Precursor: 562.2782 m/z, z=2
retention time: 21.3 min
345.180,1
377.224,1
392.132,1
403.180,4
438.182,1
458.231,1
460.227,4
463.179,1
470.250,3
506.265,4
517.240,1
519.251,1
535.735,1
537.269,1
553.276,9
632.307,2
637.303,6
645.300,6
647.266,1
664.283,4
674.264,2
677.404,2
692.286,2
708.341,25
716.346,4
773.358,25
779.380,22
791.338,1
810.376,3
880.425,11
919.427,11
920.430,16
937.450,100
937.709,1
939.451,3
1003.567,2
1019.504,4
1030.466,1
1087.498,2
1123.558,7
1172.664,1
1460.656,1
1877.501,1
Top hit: SVGTAAMEMVK
Estimated confidence: 99%
Modified residues: none
Formula: C46H82N12O16S2
Monoisotopic mass: 1122.5413 Da
Precursor error: +0.5 ppm
Explained intensity: 71%
Backbone bonds with an ion: 7 of 10
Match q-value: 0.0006
Observed mass: 1122.542 Da
Residues whose order the peaks leave open: S1-V2, M9-K11
Annotation:
  377.224 y3
  506.265 y4
  637.303 y5
  708.341 y6
  779.380 y7
  880.425 y8
  937.450 y9
  345.180 b4
  919.427 y9-H2O
  920.430 y9-NH3
  460.227 y9-H2O²⁺
  1019.504 y10-NH3
  553.276 p-H2O²⁺
  392.132 internal MEM

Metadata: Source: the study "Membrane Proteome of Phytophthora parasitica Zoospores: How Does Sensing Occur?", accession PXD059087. The biological material was derived from Phytophthora nicotianae. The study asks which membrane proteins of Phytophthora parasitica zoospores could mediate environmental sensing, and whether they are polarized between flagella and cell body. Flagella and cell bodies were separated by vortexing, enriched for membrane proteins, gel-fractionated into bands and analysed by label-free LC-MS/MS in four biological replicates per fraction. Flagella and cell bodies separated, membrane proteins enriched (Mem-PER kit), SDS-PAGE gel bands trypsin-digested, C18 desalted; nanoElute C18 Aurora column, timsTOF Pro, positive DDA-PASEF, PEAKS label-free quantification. Experimental condition: material: zoospore cell body membrane fraction; time: zoospore stage; medium: V8 liquid medium, then 2% water agar for 7 days, zoospores released in water; extract: membrane-enriched (Mem-PER), SDS-PAGE gel band in-gel tryptic digest. Enzymatic digestion was performed using trypsin. The measurements were made on timsTOF Pro.